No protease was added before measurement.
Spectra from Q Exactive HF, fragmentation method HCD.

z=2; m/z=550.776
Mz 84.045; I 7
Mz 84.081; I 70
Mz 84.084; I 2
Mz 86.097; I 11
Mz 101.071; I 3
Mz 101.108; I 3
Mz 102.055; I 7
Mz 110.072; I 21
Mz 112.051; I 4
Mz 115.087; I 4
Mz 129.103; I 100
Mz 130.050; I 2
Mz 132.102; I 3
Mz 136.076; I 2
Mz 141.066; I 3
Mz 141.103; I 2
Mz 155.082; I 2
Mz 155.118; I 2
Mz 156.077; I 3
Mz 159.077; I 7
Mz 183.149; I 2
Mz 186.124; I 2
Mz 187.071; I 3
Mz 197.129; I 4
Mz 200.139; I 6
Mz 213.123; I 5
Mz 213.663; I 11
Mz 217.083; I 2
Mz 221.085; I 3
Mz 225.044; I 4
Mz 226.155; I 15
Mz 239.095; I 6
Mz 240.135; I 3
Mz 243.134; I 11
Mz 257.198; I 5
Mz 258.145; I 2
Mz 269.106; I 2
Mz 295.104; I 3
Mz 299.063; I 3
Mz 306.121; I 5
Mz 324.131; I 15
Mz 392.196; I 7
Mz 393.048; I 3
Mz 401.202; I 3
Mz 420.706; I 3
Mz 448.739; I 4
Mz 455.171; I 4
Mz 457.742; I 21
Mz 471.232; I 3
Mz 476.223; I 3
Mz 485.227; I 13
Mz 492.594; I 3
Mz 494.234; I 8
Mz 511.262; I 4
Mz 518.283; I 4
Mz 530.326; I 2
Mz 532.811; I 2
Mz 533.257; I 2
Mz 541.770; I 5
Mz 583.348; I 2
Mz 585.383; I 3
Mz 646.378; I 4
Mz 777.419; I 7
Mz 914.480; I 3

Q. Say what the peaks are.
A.
- 132.102: y1 +L
- 518.283: y4 +KEE
- 646.378: y5 +K
- 777.419: y6 +M
- 914.480: y7 +H
- 457.742: y7²⁺
- 187.071: b2 +GE
- 324.131: b3 +H
- 455.171: b4 +M
- 420.706: b7²⁺ +KKE
- 485.227: b8²⁺ +E
- 243.134: y2-H2O
- 448.739: y7-H2O²⁺
- 306.121: b3-H2O
- 476.223: b8-H2O²⁺
- 159.077: a2
- 541.770: prec-H2O²⁺
- 84.045: immonium E-H2O
- 84.081: immonium K-NH3
- 86.097: immonium L/I
- 101.108: immonium K
- 102.055: immonium E
- 110.072: immonium H

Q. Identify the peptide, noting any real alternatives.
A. GEHMKKEEL
How sure: very high

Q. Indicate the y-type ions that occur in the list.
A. y1, y4, y5, y6 and y7.